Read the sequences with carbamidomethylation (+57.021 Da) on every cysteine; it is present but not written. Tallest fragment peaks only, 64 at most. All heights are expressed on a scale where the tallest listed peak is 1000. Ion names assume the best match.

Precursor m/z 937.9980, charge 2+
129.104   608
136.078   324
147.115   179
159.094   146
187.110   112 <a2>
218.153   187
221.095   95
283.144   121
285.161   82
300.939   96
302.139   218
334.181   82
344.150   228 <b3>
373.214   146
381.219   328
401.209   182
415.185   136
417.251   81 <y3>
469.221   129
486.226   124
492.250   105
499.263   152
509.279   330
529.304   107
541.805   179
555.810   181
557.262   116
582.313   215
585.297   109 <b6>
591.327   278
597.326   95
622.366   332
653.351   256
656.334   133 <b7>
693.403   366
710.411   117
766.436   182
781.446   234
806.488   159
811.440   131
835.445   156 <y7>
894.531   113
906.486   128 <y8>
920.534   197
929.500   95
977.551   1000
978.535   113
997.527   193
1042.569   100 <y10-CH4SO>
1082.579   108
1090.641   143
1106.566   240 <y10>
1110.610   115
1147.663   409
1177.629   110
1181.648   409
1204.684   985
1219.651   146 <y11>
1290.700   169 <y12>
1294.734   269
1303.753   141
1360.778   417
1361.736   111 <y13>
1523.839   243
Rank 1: VDEVAAAIEAAGM[Oxidation]TIIER 0.90
Monoisotopic mass: 1873.9455 Da; Error: +19.1 ppm; Matched intensity: 13%; Source protein: Ribosomal protein L11 methyltransferase (prmA, A0A1D2L8J4); Position in protein: 281-298; Precursor neutral mass: 1873.981 Da

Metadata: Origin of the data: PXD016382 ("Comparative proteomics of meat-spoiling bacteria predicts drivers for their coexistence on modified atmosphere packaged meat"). The sample: material: bacterial cells; medium: meat simulation medium; time: exponential growth phase. Enzyme: trypsin. Spectra were recorded on Q Exactive HF-X using HCD fragmentation.